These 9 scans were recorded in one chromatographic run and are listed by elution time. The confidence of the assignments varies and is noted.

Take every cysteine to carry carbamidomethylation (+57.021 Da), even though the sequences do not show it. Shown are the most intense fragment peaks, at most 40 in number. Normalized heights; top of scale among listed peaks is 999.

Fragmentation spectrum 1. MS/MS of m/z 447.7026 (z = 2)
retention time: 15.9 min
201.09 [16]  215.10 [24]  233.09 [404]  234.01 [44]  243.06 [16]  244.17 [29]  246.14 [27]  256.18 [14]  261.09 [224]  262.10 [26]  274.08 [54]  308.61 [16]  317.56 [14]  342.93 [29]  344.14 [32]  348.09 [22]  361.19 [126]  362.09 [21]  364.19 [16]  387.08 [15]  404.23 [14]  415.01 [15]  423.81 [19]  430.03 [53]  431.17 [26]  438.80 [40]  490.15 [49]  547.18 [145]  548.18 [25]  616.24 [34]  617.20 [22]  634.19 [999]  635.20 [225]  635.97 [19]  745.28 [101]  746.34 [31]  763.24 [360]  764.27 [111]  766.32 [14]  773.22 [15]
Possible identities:
1. MESGESVR (almost certain)
Modified residues: none
Mass error: -0.7 ppm
Matched intensity: 87%
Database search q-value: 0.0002
Protein: Uncharacterized Nudix hydrolase YvcI (yvcI, O06972)
Taxon: Bacillus subtilis
Stretches of unproven order: V7-R8
Assigned peaks: y(6) = 634.19; a(2) = 233.09; y(7) = 763.24; y(6) iso1 = 635.20; b(2) = 261.09; y(5) = 547.18; y(3) = 361.19; y(7) iso1 = 764.27; y(7)-H2O = 745.28; y(2) = 274.08; y(4) = 490.15; precursor-H2O++ = 438.80; y(6)-H2O = 616.24; y(3)-NH3 = 344.14; y(7)-H2O iso1 = 746.34; y(5) iso1 = 548.18; b(3) = 348.09; y(3) iso1 = 362.09; b(4)-H2O = 387.08

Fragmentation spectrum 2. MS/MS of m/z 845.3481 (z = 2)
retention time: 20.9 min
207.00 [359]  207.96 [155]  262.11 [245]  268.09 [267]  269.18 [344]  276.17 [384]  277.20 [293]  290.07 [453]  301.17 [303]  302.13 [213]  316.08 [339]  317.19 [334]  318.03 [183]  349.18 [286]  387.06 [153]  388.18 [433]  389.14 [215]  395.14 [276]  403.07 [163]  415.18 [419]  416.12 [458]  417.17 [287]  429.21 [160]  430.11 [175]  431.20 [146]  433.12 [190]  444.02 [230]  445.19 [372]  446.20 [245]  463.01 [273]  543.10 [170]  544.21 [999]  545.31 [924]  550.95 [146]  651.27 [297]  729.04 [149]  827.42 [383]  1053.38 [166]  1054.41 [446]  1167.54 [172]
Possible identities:
1. AYCELCNQTSNSDK (highly likely)
Modified residues: only the fixed ones
Mass error: +2.7 ppm
Matched intensity: 16%
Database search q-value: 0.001
Protein: Uncharacterized protein (zpdR, S5DTQ0)
Taxon: Bacillus subtilis
Stretches of unproven order: A1-C3, E4-L5, C6-Q8, T9-N11, D13-K14
Assigned peaks: y(4)-H2O = 445.19; a(2) = 207.00; y(6) = 651.27; y(3) = 349.18; b(3) = 395.14; y(2) = 262.11; y(9) = 1053.38

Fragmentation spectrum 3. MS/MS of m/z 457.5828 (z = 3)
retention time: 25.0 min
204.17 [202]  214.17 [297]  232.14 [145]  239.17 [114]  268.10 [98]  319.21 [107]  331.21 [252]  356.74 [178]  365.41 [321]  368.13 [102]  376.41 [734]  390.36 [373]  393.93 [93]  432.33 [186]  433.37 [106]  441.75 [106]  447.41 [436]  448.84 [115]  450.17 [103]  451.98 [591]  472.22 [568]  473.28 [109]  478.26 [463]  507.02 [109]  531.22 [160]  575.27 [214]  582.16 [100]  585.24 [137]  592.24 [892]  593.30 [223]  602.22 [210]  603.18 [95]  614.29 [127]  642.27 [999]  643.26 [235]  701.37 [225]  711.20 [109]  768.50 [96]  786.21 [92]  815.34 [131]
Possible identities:
1. VRTDLGHNFVGR (almost certain)
Modified residues: none
Mass error: +3.7 ppm
Matched intensity: 57%
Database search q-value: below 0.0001
Protein: Cell wall-associated protease (wprA, P54423)
Taxon: Bacillus subtilis
Stretches of unproven order: V1-D4, G11-R12
Assigned peaks: b(6) = 642.27; y(5) = 592.24; b(4) = 472.22; y(4) = 478.26; b(8)++ = 447.41; b(7)++ = 390.36; y(6)++ = 365.41; y(3) = 331.21; b(6) iso1 = 643.26; y(5) iso1 = 593.30; y(5)-NH3 = 575.27; y(2) = 232.14; b(5) = 585.24; b(4) iso1 = 473.28; y(8)++ = 450.17; y(7)++ = 393.93; y(7) = 786.21

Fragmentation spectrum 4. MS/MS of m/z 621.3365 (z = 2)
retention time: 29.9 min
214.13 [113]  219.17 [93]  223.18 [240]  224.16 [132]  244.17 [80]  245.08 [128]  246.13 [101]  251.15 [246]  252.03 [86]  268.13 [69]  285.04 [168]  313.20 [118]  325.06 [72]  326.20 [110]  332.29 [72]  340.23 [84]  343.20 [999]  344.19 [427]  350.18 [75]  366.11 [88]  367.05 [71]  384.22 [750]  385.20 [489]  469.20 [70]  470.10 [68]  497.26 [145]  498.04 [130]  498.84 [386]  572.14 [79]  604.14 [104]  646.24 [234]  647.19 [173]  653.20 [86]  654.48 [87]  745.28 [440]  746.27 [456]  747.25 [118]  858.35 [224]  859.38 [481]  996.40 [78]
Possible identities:
1. VFHIVTSDPAR (almost certain)
Modified residues: none
Mass error: +1.6 ppm
Matched intensity: 42%
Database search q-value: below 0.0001
Protein: Aspartokinase 3 (yclM, P94417)
Taxon: Bacillus subtilis
Stretches of unproven order: V1-H3, T6-D8, A10-R11
Assigned peaks: y(3) = 343.20; b(3) = 384.22; y(7) = 745.28; y(6) = 646.24; y(8) = 858.35; b(4) = 497.26; y(3)-NH3 = 326.20; y(2) = 246.13; a(2) = 219.17; b(3)-H2O = 366.11; b(9) = 996.40; y(3)-H2O = 325.06; a(4) = 469.20

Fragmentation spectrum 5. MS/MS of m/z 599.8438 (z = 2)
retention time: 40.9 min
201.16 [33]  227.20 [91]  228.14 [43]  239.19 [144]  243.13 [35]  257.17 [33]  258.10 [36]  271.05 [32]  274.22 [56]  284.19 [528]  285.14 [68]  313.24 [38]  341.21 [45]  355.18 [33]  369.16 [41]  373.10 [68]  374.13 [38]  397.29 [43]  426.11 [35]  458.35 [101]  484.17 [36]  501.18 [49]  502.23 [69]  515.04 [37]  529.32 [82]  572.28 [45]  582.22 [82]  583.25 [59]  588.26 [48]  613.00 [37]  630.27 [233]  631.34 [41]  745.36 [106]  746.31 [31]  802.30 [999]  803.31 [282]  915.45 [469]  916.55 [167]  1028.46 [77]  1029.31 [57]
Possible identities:
1. GLLLGDQEVVR (almost certain)
Modified residues: none
Mass error: +1.1 ppm
Matched intensity: 75%
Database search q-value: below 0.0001
Protein: ATP-dependent helicase/deoxyribonuclease subunit B (addB, P23477)
Taxon: Bacillus subtilis
Stretches of unproven order: G1-L2, E8-V9, V10-R11
Assigned peaks: y(7) = 802.30; b(3) = 284.19; y(8) = 915.45; y(7) iso1 = 803.31; y(5) = 630.27; y(8) iso1 = 916.55; y(6) = 745.36; y(8)++ = 458.35; y(9) = 1028.46; y(4) = 502.23; y(9) iso1 = 1029.31; y(2) = 274.22; b(4) = 397.29; a(4) = 369.16; y(5) iso1 = 631.34; y(4)-H2O = 484.17; y(2)-NH3 = 257.17; y(3)-H2O = 355.18; y(6) iso1 = 746.31

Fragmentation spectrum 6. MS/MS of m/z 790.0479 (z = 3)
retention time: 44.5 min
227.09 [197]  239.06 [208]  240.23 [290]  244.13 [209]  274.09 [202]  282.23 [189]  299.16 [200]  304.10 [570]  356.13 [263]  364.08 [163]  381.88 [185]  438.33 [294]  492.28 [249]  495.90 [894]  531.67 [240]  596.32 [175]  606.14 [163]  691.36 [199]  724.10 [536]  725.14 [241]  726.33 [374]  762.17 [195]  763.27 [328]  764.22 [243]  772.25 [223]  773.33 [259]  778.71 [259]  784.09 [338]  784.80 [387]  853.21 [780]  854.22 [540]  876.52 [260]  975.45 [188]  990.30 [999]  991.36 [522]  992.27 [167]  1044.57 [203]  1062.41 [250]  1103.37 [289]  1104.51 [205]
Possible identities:
1. QGLTHQDIVSWIHEQYEER (highly likely)
Modified residues: none
Mass error: -1.1 ppm
Matched intensity: 45%
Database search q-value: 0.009
Protein: Uncharacterized protein YxnB (yxnB, O34704)
Taxon: Bacillus subtilis
Stretches of unproven order: Q1-W11, Q15-E17, E18-R19
Assigned peaks: y(7) = 990.30; y(6) = 853.21; y(2) = 304.10; y(6) iso1 = 854.22; y(5) = 724.10; y(7) iso1 = 991.36; precursor-H2O+++ = 784.09; y(8) = 1103.37; b(10)-NH3 = 1062.41; y(5) iso1 = 725.14; b(10)-NH3++ or b(10)-H2O++ = 531.67; y(8) iso1 = 1104.51; b(7)-H2O = 762.17

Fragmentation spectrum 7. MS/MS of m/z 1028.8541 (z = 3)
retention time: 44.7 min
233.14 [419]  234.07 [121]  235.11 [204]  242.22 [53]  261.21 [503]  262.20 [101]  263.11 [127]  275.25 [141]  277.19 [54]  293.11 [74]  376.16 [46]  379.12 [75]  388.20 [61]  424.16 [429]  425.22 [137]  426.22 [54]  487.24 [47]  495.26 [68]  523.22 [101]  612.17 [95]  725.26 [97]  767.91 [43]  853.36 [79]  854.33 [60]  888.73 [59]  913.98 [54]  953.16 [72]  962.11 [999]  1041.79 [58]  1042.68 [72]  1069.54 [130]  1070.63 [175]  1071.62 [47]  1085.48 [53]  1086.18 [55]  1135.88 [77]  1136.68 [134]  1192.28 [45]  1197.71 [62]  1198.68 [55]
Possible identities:
1. FIYVYETSCPPCQEIKPELNEVIKK (highly likely)
Modified residues: only the fixed ones
Mass error: +1.8 ppm
Matched intensity: 41%
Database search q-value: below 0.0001
Protein: SPbeta prophage-derived disulfide bond formation protein A (bdbA, P68569)
Taxon: Bacillus subtilis
Stretches of unproven order: F1-I2, Y5-T7, S8-I15, P17-E21
Assigned peaks: b(2) = 261.21; b(3) = 424.16; a(2) = 233.14; y(2) = 275.25; b(3) iso1 = 425.22; y(9) = 1069.54; b(4) = 523.22; a(4) = 495.26; y(10) = 1197.71; y(3) = 388.20; y(10) iso1 = 1198.68; y(18)++ = 1085.48; y(4) = 487.24

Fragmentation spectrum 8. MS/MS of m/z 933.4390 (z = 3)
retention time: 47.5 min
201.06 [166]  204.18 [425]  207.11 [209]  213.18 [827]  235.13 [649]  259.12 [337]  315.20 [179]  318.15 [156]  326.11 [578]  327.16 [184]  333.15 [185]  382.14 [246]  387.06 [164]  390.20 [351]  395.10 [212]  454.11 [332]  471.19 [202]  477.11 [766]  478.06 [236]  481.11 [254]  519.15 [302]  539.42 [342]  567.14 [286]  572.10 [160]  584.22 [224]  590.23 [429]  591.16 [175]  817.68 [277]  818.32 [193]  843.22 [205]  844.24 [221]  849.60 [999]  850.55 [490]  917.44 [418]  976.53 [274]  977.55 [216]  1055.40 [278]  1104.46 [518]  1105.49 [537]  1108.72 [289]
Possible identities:
1. SGNPDIMDGVDPHM[+15.9949]VIGAGTEVISGEGK (more likely than not)
2. SGNPDIM[+15.9949]DGVDPHMVIGAGTEVISGEGK (less likely)
The doubt is over which residue is modified.
Protein: Urease subunit alpha (ureC, P77837)
Taxon: Bacillus subtilis
Assigned peaks (first sequence): y(17)++ = 849.60; y(5) = 477.11; b(22)++ = 1105.49; y(12) = 1104.46; y(6) = 590.23; y(2) = 204.18; y(4) = 390.20; b(3) = 259.12; b(5)-NH3 = 454.11; b(21)++ = 1055.40; y(10) = 976.53; y(5) iso1 = 478.06; b(6) = 584.22; y(10) iso1 = 977.55; b(5) = 471.19; y(8) = 818.32; y(3) = 333.15; y(3)-H2O = 315.20; y(6) iso1 = 591.16

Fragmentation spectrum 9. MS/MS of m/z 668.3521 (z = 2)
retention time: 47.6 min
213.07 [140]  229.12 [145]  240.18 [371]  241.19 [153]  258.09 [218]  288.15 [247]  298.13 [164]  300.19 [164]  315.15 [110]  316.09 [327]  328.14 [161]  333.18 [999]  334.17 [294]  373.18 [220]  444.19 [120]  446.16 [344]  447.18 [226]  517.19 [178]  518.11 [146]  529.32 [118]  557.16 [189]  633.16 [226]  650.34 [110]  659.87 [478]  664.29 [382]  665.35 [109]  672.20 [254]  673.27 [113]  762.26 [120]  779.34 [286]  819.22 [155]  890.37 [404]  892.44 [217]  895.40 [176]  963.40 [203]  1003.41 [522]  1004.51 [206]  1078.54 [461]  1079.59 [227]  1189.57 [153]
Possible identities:
1. KEDALDFALWK (almost certain)
Modified residues: none
Mass error: +1.9 ppm
Matched intensity: 70%
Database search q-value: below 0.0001
Protein: Cysteine--tRNA ligase (cysS, Q06752)
Taxon: Bacillus subtilis
Stretches of unproven order: K1-E2
Assigned peaks: y(2) = 333.18; b(9) = 1003.41; y(9) = 1078.54; b(8) = 890.37; y(5) = 664.29; b(2)-H2O = 240.18; y(3) = 446.16; y(2)-NH3 = 316.09; y(6) = 779.34; b(6) = 672.20; y(9) iso1 = 1079.59; b(3) = 373.18; b(2) = 258.09; y(7) = 892.44; b(9) iso1 = 1004.51; y(8) = 963.40; b(5) = 557.16; y(4) = 517.19; b(7) = 819.22; b(10) = 1189.57; b(4) = 444.19; y(6)-NH3 = 762.26; b(6) iso1 = 673.27; y(2)-H2O = 315.15; y(5) iso1 = 665.35

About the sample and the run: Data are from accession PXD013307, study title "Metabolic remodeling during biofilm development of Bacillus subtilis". The specimen is from Bacillus subtilis subsp. subtilis NCIB 3610 = ATCC 6051 = DSM 10. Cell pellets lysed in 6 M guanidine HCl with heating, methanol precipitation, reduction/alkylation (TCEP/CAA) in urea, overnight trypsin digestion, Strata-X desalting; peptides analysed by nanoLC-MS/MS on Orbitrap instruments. The sample: strain: NCIB 3610; material: pellicle biofilm cells; time: 32 h. The digest was prepared with trypsin. The peptide ions were fragmented by HCD. Fragment masses are of low resolution, good to about 0.5 m/z.